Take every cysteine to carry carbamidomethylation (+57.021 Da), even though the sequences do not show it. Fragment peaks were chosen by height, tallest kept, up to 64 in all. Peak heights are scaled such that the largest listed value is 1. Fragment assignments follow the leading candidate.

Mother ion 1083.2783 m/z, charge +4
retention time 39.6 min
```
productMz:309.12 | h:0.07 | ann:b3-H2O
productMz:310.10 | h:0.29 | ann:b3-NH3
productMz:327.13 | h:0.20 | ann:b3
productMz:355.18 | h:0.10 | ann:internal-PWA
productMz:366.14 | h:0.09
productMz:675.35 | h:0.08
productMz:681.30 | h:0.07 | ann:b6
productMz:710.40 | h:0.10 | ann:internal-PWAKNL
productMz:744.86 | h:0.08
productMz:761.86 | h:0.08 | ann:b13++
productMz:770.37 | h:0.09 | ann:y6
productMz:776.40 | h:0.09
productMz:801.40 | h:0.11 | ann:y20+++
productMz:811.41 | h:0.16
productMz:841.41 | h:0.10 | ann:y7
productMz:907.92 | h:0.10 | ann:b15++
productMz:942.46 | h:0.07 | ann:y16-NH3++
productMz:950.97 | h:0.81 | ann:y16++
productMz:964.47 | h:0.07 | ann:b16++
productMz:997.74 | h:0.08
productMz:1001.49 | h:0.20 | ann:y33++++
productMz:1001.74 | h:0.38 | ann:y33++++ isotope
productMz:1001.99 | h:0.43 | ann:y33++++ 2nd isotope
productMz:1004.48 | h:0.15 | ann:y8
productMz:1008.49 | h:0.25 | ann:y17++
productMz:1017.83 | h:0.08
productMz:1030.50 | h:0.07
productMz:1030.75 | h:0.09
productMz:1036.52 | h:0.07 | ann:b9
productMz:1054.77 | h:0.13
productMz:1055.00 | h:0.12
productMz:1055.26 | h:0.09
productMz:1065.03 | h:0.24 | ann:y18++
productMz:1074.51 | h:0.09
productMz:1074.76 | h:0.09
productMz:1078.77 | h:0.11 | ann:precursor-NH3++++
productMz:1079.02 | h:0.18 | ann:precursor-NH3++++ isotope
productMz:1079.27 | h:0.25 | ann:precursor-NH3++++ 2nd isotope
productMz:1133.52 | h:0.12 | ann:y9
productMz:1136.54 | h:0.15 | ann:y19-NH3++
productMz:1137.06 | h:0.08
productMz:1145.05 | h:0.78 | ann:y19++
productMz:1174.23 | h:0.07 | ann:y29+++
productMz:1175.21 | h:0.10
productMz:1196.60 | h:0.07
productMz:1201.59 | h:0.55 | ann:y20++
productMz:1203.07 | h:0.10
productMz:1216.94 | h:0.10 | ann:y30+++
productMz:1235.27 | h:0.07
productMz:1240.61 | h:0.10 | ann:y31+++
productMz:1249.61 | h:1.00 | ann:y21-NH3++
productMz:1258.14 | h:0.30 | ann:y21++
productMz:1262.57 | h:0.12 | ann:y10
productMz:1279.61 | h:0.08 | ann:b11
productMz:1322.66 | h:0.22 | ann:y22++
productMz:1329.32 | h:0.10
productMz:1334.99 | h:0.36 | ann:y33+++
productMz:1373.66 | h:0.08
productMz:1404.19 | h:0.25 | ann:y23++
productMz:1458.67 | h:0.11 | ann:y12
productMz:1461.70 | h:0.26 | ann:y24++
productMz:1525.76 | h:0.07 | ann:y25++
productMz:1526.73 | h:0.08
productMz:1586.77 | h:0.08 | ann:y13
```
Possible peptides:
1. NPDPWAKNLNEKDYELLCLDGTRKPVEEYANCHLAR with an M+1 precursor: fairly high, 90%
PTMs: only the fixed ones; Theoretical neutral mass: 4328.0743 Da; Matched intensity: 82%; Backbone bonds with an ion: 22 of 35; Source protein: Serotransferrin (TF, P02787); Residues: 565-600; Precursor neutral mass: 4329.084 Da (M+1 peak); Residues the ladder does not order: N1-D3, P4-W5, N8-L9, N10-E11, G21-R23, P25-V26, N31-R36

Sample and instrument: Sample from Homo sapiens. Conditions of this sample: strain: primary adipose-derived stem cells; medium: StemPro E8 serum- and albumin-free medium; time: 24 h preconditioning; method: nanoUPLC C18 reversed phase, Q Exactive Plus, positive mode, label-free. The proteins underwent trypsin digestion. Peptides were fragmented with HCD.